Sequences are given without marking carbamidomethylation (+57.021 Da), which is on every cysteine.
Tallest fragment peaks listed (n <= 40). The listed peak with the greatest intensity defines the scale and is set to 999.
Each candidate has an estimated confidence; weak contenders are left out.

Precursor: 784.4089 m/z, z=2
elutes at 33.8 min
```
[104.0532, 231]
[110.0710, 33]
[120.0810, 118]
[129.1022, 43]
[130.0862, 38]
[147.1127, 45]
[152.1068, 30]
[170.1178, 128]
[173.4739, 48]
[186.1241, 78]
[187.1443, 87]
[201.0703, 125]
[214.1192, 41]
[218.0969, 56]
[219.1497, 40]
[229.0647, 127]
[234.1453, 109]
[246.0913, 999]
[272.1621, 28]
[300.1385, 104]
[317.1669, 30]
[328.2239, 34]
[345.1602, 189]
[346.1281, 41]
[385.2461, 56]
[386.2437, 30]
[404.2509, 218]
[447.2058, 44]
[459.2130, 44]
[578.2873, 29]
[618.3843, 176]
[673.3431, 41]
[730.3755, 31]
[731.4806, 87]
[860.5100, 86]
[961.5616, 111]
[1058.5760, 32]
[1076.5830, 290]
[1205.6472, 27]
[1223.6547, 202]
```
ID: MNVFDTELK(hib)GLSK
Certainty: 0.90
Modified residues: hydroxyisobutyrylation on K9; Molecular formula: C69H114N16O23S; Backbone bonds with an ion: 9 of 12; Source protein: Sarcoplasmic/endoplasmic reticulum calcium ATPase 2 (Atp2a2, O55143); Measured neutral mass: 1566.803 Da; Residues the ladder does not order: M1-N2, E7-L8, G10-L11
Annotated peaks: 104.0532 is imm. M, 120.0810 is imm. F, 129.1022 is y1-H2O, 130.0862 is y1-NH3, 147.1127 is y1, 186.1241 is internal-NV-CO, 214.1192 is internal-NV, 218.0969 is a2, 229.0647 is b2-NH3, 234.1453 is y2, 246.0913 is b2, 272.1621 is internal-K(hib)G, 317.1669 is a3, 328.2239 is internal-LK(hib), 345.1602 is b3, 346.1281 is internal-DTE, 385.2461 is internal-LK(hib)G, 386.2437 is y4-H2O, 404.2509 is y4, 459.2130 is internal-DTEL, 618.3843 is y5, 860.5100 is y7, 961.5616 is y8, 1058.5760 is y9-H2O, 1076.5830 is y9, 1205.6472 is y10-H2O, 1223.6547 is y10

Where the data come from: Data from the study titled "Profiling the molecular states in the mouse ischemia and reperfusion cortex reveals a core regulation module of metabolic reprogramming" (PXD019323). The sample derives from Mus musculus. Cleavage enzyme: trypsin. Instrument: Q Exactive Plus (fragmentation by HCD).